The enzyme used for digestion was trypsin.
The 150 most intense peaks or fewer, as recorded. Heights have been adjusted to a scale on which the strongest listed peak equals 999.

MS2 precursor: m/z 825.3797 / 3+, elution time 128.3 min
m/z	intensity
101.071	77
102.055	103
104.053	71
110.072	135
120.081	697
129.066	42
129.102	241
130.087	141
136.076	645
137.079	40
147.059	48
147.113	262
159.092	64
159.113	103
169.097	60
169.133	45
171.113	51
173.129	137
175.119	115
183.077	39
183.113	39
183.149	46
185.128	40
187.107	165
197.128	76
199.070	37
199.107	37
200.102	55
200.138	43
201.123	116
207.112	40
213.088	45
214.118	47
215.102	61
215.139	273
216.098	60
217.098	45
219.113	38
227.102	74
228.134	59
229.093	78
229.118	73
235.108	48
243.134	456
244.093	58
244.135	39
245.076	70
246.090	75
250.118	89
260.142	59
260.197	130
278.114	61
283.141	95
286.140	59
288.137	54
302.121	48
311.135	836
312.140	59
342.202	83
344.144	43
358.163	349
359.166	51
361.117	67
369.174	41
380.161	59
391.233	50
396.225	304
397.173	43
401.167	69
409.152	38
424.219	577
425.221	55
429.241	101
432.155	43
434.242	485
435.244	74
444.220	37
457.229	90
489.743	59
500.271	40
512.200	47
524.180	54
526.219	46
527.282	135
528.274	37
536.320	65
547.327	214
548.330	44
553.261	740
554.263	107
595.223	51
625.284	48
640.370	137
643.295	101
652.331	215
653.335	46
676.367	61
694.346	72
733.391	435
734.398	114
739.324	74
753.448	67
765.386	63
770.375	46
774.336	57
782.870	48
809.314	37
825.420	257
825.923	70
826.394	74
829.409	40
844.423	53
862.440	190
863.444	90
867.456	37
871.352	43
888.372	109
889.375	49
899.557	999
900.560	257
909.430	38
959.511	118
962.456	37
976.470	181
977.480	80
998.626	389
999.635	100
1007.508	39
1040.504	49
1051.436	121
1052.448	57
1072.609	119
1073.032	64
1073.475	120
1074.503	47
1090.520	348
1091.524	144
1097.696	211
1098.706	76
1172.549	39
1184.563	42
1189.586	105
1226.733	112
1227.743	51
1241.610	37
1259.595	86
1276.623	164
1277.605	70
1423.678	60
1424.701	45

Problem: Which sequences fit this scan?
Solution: LEDVADMNYFSVNNEGEIC(+71.04)IK (0.90)

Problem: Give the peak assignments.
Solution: 102.055 E immonium, 104.053 M immonium, 120.081 F immonium, 129.102 y1-H2O, 130.087 y1-NH3, 136.076 Y immonium, 137.079 Y immonium M+1, 147.113 y1, 215.139 a2, 243.134 b2, 244.135 b2 M+1, 260.197 y2, 286.140 internal DVA, 344.144 internal EDV, 358.163 b3, 359.166 b3 M+1, 361.117 internal DMN, 401.167 internal DVAD, 409.152 internal MNY, 432.155 internal ADMN, 434.242 y3, 435.244 y3 M+1, 457.229 b4, 500.271 a5, 524.180 internal DMNY, 528.274 b5, 547.327 y4, 548.330 y4 M+1, 625.284 b6-H2O, 643.295 b6, 676.367 y5, 733.391 y6, 734.398 y6 M+1, 774.336 b7, 844.423 y7-H2O, 862.440 y7, 863.444 y7 M+1, 871.352 b8-NH3, 888.372 b8, 889.375 b8 M+1, 976.470 y8, 977.480 y8 M+1, 1051.436 b9, 1052.448 b9 M+1, 1090.520 y9, 1091.524 y9 M+1, 1172.549 y10-NH3, 1189.586 y10, 1259.595 y11-NH3, 1276.623 y11, 1423.678 y12

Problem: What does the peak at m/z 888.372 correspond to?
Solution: Assignment for m/z 888.372: b8, i.e. the first 8 residues (LEDVADMN), charge 1+.

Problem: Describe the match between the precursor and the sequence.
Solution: The theoretical m/z is 825.3787, which gives an error of +1.3 ppm.

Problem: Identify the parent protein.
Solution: Long-chain-fatty-acid--CoA ligase 5 (Acsl5, Q8JZR0), residues 476 to 496.